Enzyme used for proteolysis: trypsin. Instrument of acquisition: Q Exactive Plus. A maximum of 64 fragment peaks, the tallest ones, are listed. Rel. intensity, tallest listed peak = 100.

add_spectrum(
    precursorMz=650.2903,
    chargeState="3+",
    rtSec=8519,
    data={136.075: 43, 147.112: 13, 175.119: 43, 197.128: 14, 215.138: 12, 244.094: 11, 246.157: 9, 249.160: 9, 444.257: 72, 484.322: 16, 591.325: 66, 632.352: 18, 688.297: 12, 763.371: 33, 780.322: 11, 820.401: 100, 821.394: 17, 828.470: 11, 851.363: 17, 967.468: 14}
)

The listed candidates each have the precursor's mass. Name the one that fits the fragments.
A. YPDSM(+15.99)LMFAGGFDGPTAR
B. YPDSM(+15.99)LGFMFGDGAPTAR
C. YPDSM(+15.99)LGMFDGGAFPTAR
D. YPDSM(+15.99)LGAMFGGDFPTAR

Option D: YPDSM(+15.99)LGAMFGGDFPTAR. For the b and y ions, the match counts are 5 for A, 4 for B, 5 for C and 9 for D.

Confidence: good, 95%
Peaks accounted for: 820.401: y8; 444.257: y4; 591.325: y5; 136.075: immonium Y; 175.119: y1; 763.371: y7; 851.363: b8; 967.468: y9; 780.322: b7; 246.157: y2